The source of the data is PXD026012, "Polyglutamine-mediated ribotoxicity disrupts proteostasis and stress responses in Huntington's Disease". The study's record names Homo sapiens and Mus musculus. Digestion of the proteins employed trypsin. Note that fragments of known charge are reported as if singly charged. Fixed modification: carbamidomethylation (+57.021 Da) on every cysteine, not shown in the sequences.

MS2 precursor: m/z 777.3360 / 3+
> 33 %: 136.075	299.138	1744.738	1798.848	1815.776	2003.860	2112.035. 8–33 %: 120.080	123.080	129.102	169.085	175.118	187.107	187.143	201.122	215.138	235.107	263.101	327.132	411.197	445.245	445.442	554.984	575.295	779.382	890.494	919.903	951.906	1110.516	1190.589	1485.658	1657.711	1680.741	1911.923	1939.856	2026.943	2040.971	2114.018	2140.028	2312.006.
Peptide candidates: unassigned
Precursor neutral mass: 2328.986 Da